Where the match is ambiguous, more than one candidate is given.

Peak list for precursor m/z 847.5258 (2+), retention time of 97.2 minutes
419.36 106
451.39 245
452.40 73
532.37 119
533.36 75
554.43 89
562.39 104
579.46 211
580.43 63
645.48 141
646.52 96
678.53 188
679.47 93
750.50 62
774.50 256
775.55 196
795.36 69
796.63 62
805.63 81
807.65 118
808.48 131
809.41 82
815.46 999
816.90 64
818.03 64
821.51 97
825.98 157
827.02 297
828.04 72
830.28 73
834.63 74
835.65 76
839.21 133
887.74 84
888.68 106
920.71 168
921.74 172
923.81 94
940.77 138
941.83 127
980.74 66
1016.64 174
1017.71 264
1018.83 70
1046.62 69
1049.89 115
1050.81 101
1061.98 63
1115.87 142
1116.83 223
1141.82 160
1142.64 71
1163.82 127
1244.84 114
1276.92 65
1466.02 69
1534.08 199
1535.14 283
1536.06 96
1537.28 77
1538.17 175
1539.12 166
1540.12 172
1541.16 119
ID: (+304.21)-NLLELEVQK(+304.21)
Confidence: confident
Modifications: a TMTpro tag on the N-terminus and a TMTpro tag on K9; Chemical formula: C64[13C]14H134N14[15N]4O22; Theoretical neutral mass: 1693.0271 Da; Error: +5.9 ppm; Matched intensity: 26%; Taxon: Homo sapiens; Precursor neutral mass: 1693.037 Da; Order taken from the database: none
Annotated peaks: 774.50 (b(4)), 451.39 (y(1)), 579.46 (y(2)), 678.53 (y(3)), 1016.64 (b(6)), 920.71 (y(5)), 1115.87 (b(7)), 645.48 (b(3)), 532.37 (b(2)), 807.65 (y(4)), 419.36 (b(1)), 562.39 (y(2)-NH3), 679.47 (y(3) isotope), 887.74 (b(5)), 452.40 (y(1) isotope), 580.43 (y(2) isotope)

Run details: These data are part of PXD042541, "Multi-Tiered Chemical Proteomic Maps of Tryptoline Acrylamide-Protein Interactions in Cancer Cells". The sample derives from Homo sapiens. Sample conditions: strain: Ramos; material: cells. Digest: trypsin. The data were collected using CID fragmentation. MS2 resolution: low (0.5 m/z tolerance).